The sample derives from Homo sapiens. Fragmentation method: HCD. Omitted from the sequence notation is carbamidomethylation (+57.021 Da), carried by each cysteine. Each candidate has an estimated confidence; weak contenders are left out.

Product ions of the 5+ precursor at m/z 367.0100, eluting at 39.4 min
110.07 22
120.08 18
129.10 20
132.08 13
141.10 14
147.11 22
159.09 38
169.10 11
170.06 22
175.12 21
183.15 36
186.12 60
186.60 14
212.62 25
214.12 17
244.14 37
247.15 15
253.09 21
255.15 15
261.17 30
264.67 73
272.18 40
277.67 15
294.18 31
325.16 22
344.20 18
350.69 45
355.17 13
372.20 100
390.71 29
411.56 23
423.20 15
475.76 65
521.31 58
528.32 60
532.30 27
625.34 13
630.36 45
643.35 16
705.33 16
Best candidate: RSQPIWIGLHDPQKR (high, 90%)
Modified residues: none | Molecular formula: C82H131N27O21 | Calculated mass: 1830.0013 Da | Precursor error: +6.7 ppm | Intensity explained: 48% | Cleavages seen: 9 of 14 | Source protein: Regenerating islet-derived protein 4 (REG4, Q9BYZ8) | Position in protein: 88-102 | Observed mass: 1830.014 Da | Order not fixed by the main ion series: R1-S2, P4-I5, G8-L9, P12-K14
Assignments: 175.12: y1 | 528.32: y4 | 264.67: y4(2+) | 643.35: y5 | 390.71: y6(2+) | 475.76: y8(2+) | 532.30: y9(2+) | 625.34: y10(2+) | 244.14: b2 | 372.20: b3 | 186.60: b3(2+) | 344.20: a3 | 253.09: int(HD) | 423.20: int(GLHD) | 110.07: imm. H | 159.09: imm. W